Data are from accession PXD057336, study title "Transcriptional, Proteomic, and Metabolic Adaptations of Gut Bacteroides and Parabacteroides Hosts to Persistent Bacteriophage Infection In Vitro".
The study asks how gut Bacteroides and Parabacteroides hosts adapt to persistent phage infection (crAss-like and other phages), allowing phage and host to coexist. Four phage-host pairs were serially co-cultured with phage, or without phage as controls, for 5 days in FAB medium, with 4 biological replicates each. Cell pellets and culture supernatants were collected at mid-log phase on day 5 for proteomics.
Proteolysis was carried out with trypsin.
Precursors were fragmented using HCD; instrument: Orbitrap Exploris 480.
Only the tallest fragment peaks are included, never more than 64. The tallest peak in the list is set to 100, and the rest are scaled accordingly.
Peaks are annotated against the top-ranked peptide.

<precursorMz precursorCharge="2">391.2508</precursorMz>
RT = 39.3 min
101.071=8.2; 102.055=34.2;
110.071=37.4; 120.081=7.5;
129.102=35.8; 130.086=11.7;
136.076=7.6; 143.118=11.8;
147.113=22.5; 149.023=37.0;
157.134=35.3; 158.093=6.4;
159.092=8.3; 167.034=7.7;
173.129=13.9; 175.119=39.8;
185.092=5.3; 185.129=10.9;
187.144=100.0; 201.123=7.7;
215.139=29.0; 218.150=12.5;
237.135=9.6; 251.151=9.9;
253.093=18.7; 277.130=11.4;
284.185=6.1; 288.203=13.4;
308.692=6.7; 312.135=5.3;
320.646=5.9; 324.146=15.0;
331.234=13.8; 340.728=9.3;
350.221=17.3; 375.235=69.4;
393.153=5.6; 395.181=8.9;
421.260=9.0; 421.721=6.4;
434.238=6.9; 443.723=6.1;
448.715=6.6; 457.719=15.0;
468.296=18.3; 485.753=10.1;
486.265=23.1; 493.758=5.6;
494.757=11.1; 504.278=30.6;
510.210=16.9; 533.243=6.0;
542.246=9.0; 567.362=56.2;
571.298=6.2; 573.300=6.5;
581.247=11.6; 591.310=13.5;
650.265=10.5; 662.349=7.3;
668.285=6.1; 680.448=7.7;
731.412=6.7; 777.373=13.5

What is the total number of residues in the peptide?
A total of 7 residues.

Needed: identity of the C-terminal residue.
Lysine, K.

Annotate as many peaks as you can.
y1	147.113
y2	218.150
y3	331.234
y4	468.296
y5	567.362
y5^2	284.185
y6	680.448
y6^2	340.728
b2	215.139
y1-H2O	129.102
y1-NH3	130.086
y2-NH3	201.123
a2	187.144
internal-LVH	350.221
internal-VHLA	421.260
immonium H	110.071

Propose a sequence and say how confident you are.
TLVHLAK (confidence 99%)
Probably co-isolated: AWHDASESIR (3+), giving y1 175.119, y2 288.203, y3 375.235, b3 395.181, y4 504.278, b4 510.210, b5 581.247, y5 591.310, y6 662.349, b6 668.285, y7 777.373